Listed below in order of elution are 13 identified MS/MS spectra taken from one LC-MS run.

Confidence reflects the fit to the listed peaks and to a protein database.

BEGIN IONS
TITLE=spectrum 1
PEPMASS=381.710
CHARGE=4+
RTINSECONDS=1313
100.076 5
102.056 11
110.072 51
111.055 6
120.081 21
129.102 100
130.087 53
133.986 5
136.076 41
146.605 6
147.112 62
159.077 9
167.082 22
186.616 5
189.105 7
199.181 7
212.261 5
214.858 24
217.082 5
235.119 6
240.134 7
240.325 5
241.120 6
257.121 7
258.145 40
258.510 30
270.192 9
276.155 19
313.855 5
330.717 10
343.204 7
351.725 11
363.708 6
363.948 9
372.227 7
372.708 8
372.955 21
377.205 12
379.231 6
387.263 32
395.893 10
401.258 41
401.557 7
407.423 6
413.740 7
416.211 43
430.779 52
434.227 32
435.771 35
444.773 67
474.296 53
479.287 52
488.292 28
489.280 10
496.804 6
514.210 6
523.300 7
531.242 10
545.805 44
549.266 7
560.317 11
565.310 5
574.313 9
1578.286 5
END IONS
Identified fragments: 129.102: y1-H2O+, 444.773: b7++, 147.112: y1+, 130.087: y1-NH3+, 479.287: b8-H2O++, 545.805: b9++, 416.211: y4-H2O+, 136.076: Imm-Y, 401.258: b6++, 258.145: y2-H2O+, 435.771: b7-H2O++, 434.227: y4+, 488.292: b8++, 276.155: y2+, 377.205: y3+, 102.056: Imm-E, 351.725: b5++, 531.242: y5-H2O+, 270.192: b4++, 159.077: int GT, 574.313: b10++, 189.105: y3++, 199.181: a2+, 565.310: b10-H2O++
Peptide call: IIRRYVSSDGTEK
ID confidence: 99%
Also possible: -
Modified residues: none
Calculated mass: 1522.8104 Da
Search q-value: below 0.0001
Protein match: Ankyrin-2 (Ank2, Q8C8R3)
Residues: 3844-3856
Order taken from the database: I1-R4

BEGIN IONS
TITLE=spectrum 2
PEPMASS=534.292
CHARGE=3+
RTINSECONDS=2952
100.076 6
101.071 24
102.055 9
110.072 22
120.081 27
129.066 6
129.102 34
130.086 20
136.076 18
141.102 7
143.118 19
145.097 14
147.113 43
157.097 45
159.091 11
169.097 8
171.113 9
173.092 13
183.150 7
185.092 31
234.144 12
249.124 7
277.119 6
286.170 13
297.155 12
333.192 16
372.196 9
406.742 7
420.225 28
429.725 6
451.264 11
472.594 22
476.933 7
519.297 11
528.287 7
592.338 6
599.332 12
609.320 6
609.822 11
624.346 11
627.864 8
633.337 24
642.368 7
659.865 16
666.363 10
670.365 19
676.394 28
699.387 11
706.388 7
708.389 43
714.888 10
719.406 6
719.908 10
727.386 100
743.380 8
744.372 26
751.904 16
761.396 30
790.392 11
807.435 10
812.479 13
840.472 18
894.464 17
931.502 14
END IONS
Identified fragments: 727.386: b8+, 147.113: y1+, 129.102: y1-H2O+, 761.396: y6+, 420.225: y3+, 744.372: y6-NH3+, 101.071: Imm-Q, 633.337: y5+, 130.086: y1-NH3+, 670.365: b7+, 840.472: b9+, 333.192: y2+, 931.502: y8+, 812.479: a9+, 599.332: b6+, 519.297: y4+, 159.091: Imm-W, 699.387: a8+, 719.908: y13-H2O++, 372.196: y6-H2O++, 743.380: y6-H2O+, 642.368: a7+, 528.287: b5+
Peptide call: SGVRQAAGIQNVSWK
ID confidence: 99%
Also possible: -
Modified residues: none
Calculated mass: 1599.8481 Da
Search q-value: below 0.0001
Protein match: Ubiquinone biosynthesis monooxygenase COQ6, mitochondrial (Coq6, Q8R1S0)
Residues: 220-234
Order taken from the database: S1-Q5

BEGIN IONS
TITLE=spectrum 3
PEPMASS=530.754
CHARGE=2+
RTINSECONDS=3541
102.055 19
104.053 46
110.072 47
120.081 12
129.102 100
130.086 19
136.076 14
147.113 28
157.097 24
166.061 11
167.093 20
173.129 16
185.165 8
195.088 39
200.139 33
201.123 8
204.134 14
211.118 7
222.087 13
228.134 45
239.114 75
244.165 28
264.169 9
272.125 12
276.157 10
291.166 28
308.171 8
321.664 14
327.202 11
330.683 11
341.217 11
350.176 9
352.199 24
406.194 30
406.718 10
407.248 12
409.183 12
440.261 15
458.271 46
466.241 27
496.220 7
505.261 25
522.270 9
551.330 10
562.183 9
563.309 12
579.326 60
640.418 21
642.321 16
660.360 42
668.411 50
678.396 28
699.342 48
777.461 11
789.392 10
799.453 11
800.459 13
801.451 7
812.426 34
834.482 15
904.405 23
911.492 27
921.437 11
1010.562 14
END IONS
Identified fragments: 129.102: a2+, 147.113: y1+, 244.165: y2+, 157.097: b2+, 904.405: y8+, 130.086: y1-NH3+, 272.125: b3+
Peptide call: GVDCDIDVPK
ID confidence: 90%
Also possible: -
Modified residues: none
Calculated mass: 1059.4907 Da
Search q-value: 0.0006
Protein match: Tyrosine-protein phosphatase non-receptor type 11 (Ptpn11, P35235)
Residues: 483-492
Order taken from the database: G1-V2, C4-V8
Probable second peptide in the scan: RITSPLMEPSSIEK/3 at m/z 529.95, with 276.157: y2+, 458.271: b4+, 660.360: y6+, 668.411: b6+, 799.453: b7+

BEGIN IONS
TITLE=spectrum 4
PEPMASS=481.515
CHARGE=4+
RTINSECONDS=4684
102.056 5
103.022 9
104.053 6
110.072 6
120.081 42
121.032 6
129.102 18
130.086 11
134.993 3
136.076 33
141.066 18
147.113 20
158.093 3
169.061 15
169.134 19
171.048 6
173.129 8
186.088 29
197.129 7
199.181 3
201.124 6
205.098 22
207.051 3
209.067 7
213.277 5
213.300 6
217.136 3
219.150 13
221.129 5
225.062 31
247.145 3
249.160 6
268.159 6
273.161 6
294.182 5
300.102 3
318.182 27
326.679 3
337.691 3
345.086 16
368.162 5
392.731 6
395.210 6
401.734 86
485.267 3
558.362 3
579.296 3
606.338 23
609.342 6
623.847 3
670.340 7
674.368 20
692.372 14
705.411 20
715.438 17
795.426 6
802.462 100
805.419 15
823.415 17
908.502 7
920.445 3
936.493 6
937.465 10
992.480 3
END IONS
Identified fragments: 802.462: y7+, 401.734: y7++, 120.081: Imm-F, 186.088: b2+, 606.338: y5+, 147.113: y1+, 705.411: y6+, 169.134: int PV-CO, 129.102: y1-H2O+, 169.061: b2-NH3+, 130.086: y1-NH3+, 173.129: int SI-CO, 197.129: int PV, 670.340: b6-NH3+, 268.159: y7+++, 201.124: int SI, 392.731: y7-H2O++, 104.053: Imm-M, 300.102: b3-NH3+, 158.093: a2+
Peptide call: ANMLRTFSSIPVSRICK
ID confidence: 90%
Also possible: -
Modified residues: none
Calculated mass: 1922.0230 Da
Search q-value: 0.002
Protein match: Cytoplasmic dynein 1 heavy chain 1 (Dync1h1, Q9JHU4)
Residues: 4153-4169
Order taken from the database: A1-N2, M3-I10, S13-C16

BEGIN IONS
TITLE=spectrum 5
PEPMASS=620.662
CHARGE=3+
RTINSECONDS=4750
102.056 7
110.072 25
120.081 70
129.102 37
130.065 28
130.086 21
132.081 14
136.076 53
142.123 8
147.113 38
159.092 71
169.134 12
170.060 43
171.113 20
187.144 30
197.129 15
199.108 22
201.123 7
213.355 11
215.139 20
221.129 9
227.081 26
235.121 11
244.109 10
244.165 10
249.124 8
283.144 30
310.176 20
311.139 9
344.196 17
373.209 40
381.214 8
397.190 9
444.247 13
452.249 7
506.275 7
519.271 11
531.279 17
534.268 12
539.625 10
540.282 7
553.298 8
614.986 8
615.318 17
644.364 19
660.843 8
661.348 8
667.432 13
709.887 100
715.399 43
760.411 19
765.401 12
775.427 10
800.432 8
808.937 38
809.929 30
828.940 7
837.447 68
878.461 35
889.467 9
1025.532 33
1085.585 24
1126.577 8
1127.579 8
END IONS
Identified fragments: 709.887: y12++, 159.092: Imm-W, 837.447: y15++, 136.076: Imm-Y, 808.937: y14++, 147.113: y1+, 129.102: y1-H2O+, 130.086: y1-NH3+, 310.176: y2+, 760.411: y13++, 615.318: precursor-NH3+++ isotope, 539.625: y14+++, 244.109: b2+, 381.214: y3+, 614.986: precursor-NH3+++, 553.298: y5+, 800.432: y14-NH3++, 102.056: Imm-E, 452.249: y4+, 828.940: y15-NH3++
Peptide call: WGPTPERLQELTAAYK
ID confidence: 99%
Also possible: -
Modified residues: none
Calculated mass: 1858.9577 Da
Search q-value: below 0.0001
Protein match: mRNA (2'-O-methyladenosine-N(6)-)-methyltransferase (Pcif1, P59114)
Residues: 652-667
Order taken from the database: P5-L11
Probable second peptide in the scan: LTFYALSAPEK/2 at m/z 620.34, with 215.139: b2+, 373.209: y3+, 444.247: y4+, 531.279: y5+, 644.364: y6+, 715.399: y7+, 878.461: y8+, 1025.532: y9+, 1126.577: y10+

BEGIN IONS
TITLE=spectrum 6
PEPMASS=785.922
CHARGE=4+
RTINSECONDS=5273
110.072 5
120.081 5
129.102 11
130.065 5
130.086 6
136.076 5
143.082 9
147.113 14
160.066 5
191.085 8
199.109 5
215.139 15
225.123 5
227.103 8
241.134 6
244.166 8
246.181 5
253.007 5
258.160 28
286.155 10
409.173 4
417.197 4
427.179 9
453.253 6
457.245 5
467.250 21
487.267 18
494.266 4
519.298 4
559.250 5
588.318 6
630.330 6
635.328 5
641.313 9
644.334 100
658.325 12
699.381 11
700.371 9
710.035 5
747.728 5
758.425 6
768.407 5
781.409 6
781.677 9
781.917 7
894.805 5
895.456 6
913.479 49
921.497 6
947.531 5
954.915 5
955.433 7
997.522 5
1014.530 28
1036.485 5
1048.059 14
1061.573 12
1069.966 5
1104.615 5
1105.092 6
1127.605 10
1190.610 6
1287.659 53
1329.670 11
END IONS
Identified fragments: 258.160: a2+, 467.250: b9++, 147.113: y1+, 1048.059: y19++, 129.102: y1-H2O+, 699.381: b7+, 1127.605: y10-H2O+, 286.155: b2+, 781.677: precursor-NH3++++, 781.409: precursor-H2O++++, 453.253: b4-NH3+, 630.330: y11++, 130.086: y1-NH3+, 894.805: b25+++, 997.522: y18++, 246.181: y2+, 110.072: Imm-H, 1104.615: y20++
Peptide call: REIAGATPHITAAEGRLHNMIVDLDNVVK
ID confidence: 90%
Also possible: -
Modified residues: none
Calculated mass: 3139.6561 Da
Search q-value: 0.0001
Protein match: MICOS complex subunit Mic60 (Immt, Q8CAQ8)
Residues: 314-342
Order taken from the database: R1-E2, I3-T7, P8-H9, A12-H18, N19-D25, N26-V27

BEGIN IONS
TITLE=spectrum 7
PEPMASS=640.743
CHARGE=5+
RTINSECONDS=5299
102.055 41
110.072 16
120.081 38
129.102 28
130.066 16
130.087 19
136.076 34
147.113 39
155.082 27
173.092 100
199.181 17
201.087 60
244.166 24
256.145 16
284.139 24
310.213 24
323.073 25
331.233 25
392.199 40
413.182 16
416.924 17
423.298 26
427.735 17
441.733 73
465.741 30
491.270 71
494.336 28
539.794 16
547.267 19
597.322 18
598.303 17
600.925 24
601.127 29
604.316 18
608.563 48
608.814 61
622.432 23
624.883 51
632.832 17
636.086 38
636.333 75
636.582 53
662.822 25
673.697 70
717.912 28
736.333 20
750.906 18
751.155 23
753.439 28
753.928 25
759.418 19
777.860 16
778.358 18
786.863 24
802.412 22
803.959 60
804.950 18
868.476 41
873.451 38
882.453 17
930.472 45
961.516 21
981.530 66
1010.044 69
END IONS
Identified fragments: 173.092: a2+, 673.697: y17+++, 1010.044: y17++, 803.959: y14++, 201.087: b2+, 624.883: y10++, 102.055: Imm-E, 868.476: y15++, 147.113: y1+, 120.081: Imm-F, 129.102: y1-H2O+, 717.912: y12++, 244.166: y4++, 961.516: y16++, 130.087: y1-NH3+, 416.924: y10+++, 110.072: Imm-H, 413.182: int PWE
Peptide call: AEPSSFRAHVVPWETAADVRQHLQQVLK
ID confidence: 90%
Also possible: -
Modified residues: none
Calculated mass: 3198.6687 Da
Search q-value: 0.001
Protein match: Phosphoethanolamine/phosphocholine phosphatase (Phospho1, Q8R2H9)
Residues: 238-265
Order taken from the database: A1-E2, P3-V11, T15-A16, A17-D18, V19-Q24, Q25-L27

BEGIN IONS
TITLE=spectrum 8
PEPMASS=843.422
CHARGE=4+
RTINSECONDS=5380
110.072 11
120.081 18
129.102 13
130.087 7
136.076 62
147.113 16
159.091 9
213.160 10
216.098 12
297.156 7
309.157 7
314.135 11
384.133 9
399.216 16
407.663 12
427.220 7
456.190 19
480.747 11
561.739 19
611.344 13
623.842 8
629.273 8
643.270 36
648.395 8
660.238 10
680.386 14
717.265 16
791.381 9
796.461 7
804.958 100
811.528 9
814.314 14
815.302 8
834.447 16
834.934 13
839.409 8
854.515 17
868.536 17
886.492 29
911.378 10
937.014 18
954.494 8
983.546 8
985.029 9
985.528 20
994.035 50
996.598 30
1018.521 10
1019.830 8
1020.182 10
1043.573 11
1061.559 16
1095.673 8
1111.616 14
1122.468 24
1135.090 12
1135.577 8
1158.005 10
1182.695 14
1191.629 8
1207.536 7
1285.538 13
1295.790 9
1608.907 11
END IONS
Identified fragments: 804.958: y16++, 136.076: Imm-Y, 994.035: y19++, 643.270: b11++, 996.598: y10+, 886.492: y17++, 1122.468: b10+, 985.528: y19-NH3++, 561.739: b10++, 456.190: b8++, 937.014: y18++, 120.081: Imm-F, 868.536: y8+, 717.265: b6+, 147.113: y1+, 1182.695: y12+, 814.314: b7+, 129.102: y1-H2O+, 1285.538: b11+, 216.098: int NT, 407.663: b7++, 110.072: Imm-H, 1608.907: y16+, 314.135: int PTD, 1043.573: y20++, 911.378: b8+, 660.238: b5+, 985.029: y19-H2O++, 384.133: b3+, 1295.790: y13+, 648.395: y13++, 1095.673: y11+, 130.087: y1-NH3+, 297.156: int AGPA, 1207.536: b22-H2O++, 427.220: int PTDL, 309.157: int PPN
Peptide call: MDHFEGPPPNYVNTYPTDLSVGAGPAILRNK
ID confidence: 99%
Also possible: -
Modified residues: none
Calculated mass: 3369.6452 Da
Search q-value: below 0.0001
Protein match: DmX-like protein 2 (Dmxl2, Q8BPN8)
Residues: 2557-2587
Order taken from the database: M1-H3, F4-E5, P9-N10, P16-D18, G22-A23, G24-N30

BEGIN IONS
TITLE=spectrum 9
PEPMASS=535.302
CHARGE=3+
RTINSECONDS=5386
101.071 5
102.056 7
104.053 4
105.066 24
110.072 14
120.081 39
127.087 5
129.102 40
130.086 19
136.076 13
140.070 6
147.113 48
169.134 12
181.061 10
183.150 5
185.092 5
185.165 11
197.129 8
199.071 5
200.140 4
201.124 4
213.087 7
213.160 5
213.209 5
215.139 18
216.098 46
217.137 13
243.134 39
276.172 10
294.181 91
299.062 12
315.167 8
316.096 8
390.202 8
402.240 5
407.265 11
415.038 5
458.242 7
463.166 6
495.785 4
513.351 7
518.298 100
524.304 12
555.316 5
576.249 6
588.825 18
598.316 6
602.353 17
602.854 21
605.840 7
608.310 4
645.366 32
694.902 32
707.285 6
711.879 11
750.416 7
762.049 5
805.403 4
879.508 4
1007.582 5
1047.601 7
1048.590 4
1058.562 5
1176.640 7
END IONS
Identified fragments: 147.113: y1+, 216.098: b2+, 129.102: y1-H2O+, 694.902: y13++, 645.366: y12++, 130.086: y1-NH3+, 588.825: y11++, 524.304: y10++, 315.167: b3+, 750.416: y14-NH3++, 1047.601: y10+, 102.056: Imm-E, 1176.640: y11+, 199.071: b2-NH3+, 101.071: Imm-Q, 200.140: y2-H2O+, 201.124: y2-NH3+
Peptide call: SQVIEGISRLICSAK
ID confidence: 90%
Also possible: -
Modified residues: none
Calculated mass: 1602.8763 Da
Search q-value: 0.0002
Protein match: Phosphofurin acidic cluster sorting protein 1 (Pacs1, Q8K212)
Residues: 902-916
Order taken from the database: S1-Q2, G6-A14

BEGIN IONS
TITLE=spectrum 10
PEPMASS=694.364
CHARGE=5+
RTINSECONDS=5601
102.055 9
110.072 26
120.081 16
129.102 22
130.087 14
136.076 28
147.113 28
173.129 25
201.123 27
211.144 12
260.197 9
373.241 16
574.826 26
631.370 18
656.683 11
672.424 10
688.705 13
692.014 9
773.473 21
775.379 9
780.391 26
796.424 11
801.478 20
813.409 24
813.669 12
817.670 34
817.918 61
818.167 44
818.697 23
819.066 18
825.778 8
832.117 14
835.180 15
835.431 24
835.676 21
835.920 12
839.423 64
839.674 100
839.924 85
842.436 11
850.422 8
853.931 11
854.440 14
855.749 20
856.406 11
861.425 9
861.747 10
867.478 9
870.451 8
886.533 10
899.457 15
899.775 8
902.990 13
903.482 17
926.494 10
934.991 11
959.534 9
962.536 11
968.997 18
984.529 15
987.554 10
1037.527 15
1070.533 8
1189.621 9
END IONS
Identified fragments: 147.113: y1+, 201.123: b2+, 110.072: Imm-H, 780.391: y22+++, 574.826: y11++, 173.129: a2+, 129.102: y1-H2O+, 773.473: b7+, 631.370: y12++, 968.997: y18++, 903.482: y17++, 120.081: Imm-F, 1037.527: y19++, 854.440: y16++ isotope, 130.087: y1-NH3+, 796.424: y15++, 853.931: y16++, 861.425: y24+++, 102.055: Imm-E, 260.197: y2+, 692.014: y19+++
Peptide call: LSGLRFVLQDGAHHMVDSNEISFIRAGEGALK
ID confidence: 90%
Also possible: -
Modified residues: none
Calculated mass: 3466.7780 Da
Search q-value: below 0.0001
Protein match: Elongation factor G, mitochondrial (Gfm1, Q8K0D5)
Residues: 604-635
Order taken from the database: L1-S2, G3-V7, Q9-D10, G11-H13, S18-E20, S22-A30

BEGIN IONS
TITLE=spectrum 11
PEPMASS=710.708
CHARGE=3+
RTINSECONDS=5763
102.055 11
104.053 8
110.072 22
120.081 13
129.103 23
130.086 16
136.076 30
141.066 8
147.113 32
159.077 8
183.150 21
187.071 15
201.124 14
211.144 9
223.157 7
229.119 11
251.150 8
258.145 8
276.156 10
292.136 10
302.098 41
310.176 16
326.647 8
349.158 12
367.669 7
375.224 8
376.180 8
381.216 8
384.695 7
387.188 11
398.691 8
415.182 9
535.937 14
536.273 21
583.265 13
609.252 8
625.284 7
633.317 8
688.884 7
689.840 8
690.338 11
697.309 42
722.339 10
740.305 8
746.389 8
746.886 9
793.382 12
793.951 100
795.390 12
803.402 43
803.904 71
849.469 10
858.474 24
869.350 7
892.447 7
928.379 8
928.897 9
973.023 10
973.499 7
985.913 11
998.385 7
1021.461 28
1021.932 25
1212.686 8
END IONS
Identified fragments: 793.951: y15++, 302.098: b3+, 147.113: y1+, 136.076: Imm-Y, 858.474: y16++, 129.103: y1-H2O+, 130.086: y1-NH3+, 187.071: b2+, 102.055: Imm-E, 387.188: a4+, 849.469: y16-H2O++, 276.156: y2+, 415.182: b4+, 159.077: a2+, 375.224: y3+, 258.145: y2-H2O+, 688.884: y13++
Peptide call: ADDLEPIVELGRGAYGVVEK
ID confidence: 90%
Also possible: -
Modified residues: none
Calculated mass: 2129.1004 Da
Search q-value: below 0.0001
Order taken from the database: A1-D2, P6-I7, V8-V17
Probable second peptide in the scan: HIM[Oxidation]GQNVADYMRYLMEEDEDAYK/4 at m/z 710.06, with 251.150: b2+, 310.176: y2+, 381.216: y3+, 583.265: b5+, 625.284: y5+, 697.309: b6+, 869.350: y7+

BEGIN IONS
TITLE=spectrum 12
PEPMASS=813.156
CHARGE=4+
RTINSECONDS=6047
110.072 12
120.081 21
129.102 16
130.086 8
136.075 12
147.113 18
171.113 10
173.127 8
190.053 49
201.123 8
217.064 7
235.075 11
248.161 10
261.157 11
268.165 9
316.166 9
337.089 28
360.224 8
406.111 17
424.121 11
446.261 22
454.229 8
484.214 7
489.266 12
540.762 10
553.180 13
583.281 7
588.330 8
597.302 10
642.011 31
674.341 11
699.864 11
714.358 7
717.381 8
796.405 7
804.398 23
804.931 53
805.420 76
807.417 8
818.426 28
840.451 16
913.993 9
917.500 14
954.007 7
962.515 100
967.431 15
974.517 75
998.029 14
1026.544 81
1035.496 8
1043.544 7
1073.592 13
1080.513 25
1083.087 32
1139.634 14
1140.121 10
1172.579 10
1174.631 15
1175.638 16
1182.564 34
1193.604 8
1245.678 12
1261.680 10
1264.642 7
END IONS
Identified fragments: 962.515: y18++, 1026.544: y20++, 804.931: y15++, 190.053: b1+, 1083.087: y21++, 642.011: y18+++, 337.089: b2+, 1080.513: b22++, 120.081: Imm-F, 147.113: y1+, 406.111: b3-H2O+, 840.451: y16++, 129.102: y1-H2O+, 1139.634: y22++, 998.029: y19++, 553.180: b4-H2O+, 1073.592: y9-NH3+, 136.075: Imm-Y, 110.072: Imm-H, 235.075: int M[Oxidation]S, 699.864: y13++, 424.121: b3+, 1261.680: y12+, 171.113: int LG, 913.993: y17++, 316.166: int APF, 173.127: int SL-CO, 130.086: y1-NH3+, 201.123: int SL, 954.007: y18-NH3++, 217.064: int M[Oxidation]S-H2O
Peptide call: [Acetyl]-M[Oxidation]M[Oxidation]SFGSADALLGAPFAPLHGGGSLHYSLSRK
ID confidence: 99%
Also possible: -
Modified residues: acetylation on the N-terminus, oxidation on M1 and oxidation on M2
Calculated mass: 3248.5747 Da
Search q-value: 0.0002
Protein match: Neurofilament heavy polypeptide (Nefh, P19246)
Residues: 1-31
Order taken from the database: F4-A9, P17-L18, S23-R30

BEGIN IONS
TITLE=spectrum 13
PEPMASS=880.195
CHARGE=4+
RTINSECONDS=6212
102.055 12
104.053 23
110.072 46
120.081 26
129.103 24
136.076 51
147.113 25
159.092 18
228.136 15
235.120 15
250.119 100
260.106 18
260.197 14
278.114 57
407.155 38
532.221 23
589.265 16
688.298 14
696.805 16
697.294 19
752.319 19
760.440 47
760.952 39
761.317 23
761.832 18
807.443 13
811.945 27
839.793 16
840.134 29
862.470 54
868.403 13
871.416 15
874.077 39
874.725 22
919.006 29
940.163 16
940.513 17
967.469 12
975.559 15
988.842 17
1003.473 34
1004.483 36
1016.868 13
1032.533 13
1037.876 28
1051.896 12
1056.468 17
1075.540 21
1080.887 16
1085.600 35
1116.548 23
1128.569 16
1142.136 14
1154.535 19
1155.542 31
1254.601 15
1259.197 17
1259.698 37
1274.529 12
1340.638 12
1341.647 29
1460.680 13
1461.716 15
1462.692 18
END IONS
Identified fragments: 250.119: a2+, 278.114: b2+, 862.470: y17++, 136.076: Imm-Y, 760.440: y15++, 110.072: Imm-H, 407.155: b3+, 1259.698: y24++ isotope, 1085.600: y21++, 840.134: y24+++ isotope, 919.006: y18++, 1037.876: y28+++, 811.945: y16++, 120.081: Imm-F, 147.113: y1+, 129.103: y1-H2O+, 104.053: Imm-M, 260.106: b2-H2O+, 159.092: Imm-W, 988.842: y27+++, 1259.197: y24++, 839.793: y24+++, 1080.887: y29+++, 235.120: int PH, 228.136: int NL, 975.559: y19++, 1142.136: y22++, 260.197: y2+, 807.443: y23+++, 102.055: Imm-E
Peptide call: NYEFM[Oxidation]WNPHLGYILTCPSNLGTGLRAGVHIK
ID confidence: 90%
Also possible: -
Modified residues: oxidation on M5
Calculated mass: 3516.7435 Da
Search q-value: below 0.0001
Protein match: Creatine kinase B-type (Ckb, Q04447)
Residues: 268-298
Order taken from the database: N1-Y2, M5-N7, G11-Y12, P17-H29

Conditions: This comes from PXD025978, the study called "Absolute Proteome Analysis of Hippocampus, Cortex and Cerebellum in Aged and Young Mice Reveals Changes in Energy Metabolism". Species sampled: Mus musculus. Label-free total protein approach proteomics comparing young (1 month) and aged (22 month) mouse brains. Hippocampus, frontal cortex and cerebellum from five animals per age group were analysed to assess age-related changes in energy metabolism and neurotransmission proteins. Conditions of this sample: strain: C57BL/10J; extract: SDS lysate, MED FASP LysC and trypsin digest. The peptides come from proteins digested with trypsin. Fragmentation by HCD; spectra measured on Q Exactive HF.